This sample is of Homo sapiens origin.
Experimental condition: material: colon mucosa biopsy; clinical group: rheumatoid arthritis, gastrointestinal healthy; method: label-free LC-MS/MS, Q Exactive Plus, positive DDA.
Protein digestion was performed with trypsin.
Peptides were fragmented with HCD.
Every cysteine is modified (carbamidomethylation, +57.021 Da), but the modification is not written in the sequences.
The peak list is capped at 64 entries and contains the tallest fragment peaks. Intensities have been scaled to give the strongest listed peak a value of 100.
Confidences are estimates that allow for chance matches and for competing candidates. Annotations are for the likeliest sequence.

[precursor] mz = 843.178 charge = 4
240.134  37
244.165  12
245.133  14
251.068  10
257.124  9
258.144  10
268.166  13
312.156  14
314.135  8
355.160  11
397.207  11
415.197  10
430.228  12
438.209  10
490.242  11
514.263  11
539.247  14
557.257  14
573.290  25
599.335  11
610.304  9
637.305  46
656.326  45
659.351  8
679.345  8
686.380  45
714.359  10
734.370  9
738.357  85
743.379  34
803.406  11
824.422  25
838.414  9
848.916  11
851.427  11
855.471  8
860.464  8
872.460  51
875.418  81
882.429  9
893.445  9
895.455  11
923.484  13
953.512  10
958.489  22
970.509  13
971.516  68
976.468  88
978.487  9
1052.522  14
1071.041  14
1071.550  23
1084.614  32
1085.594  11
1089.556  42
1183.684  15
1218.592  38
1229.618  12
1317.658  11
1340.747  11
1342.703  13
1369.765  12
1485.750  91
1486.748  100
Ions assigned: [(490.242, "y(3)"), (637.305, "y(4)"), (738.357, "y(5)"), (875.418, "y(6)"), (438.209, "y(6)++"), (976.468, "y(7)"), (1089.556, "y(8)"), (1218.592, "y(9)"), (1317.658, "y(10)"), (1485.750, "y(12)"), (743.379, "y(12)++"), (1071.041, "y(18)++"), (714.359, "y(18)+++"), (573.290, "b(5)"), (686.380, "b(6)"), (872.460, "b(7)"), (971.516, "b(8)"), (1071.550, "y(8)-H2O"), (734.370, "y(12)-H2O++"), (312.156, "b(3)-H2O"), (953.512, "b(8)-H2O"), (838.414, "precursor-H2O++++"), (240.134, "int(EK-H2O)"), (258.144, "int(EK)"), (268.166, "int(VPA)"), (314.135, "int(PES)"), (355.160, "int(QEP)"), (397.207, "int(PAVE)"), (415.197, "int(DIW)"), (430.228, "int(SKDV)"), (514.263, "int(DIWV)"), (557.257, "int(PESKD)"), (656.326, "int(PESKDV)"), (1486.748, "y(12) isotope")]
Candidate peptides: {"VTEKDIWVQEPESKDVPAVEITHTFWER as its M+1 isotope": "good, 90%"}
Molecular formula: C153H230N38O48; Calculated monoisotopic mass: 3367.6725 Da; Backbone bonds with an ion: 14 of 27; Organism: Homo sapiens; Residues the ladder does not order: V1-D5, Q9-E10, P11-V16, P17-A18, W26-R28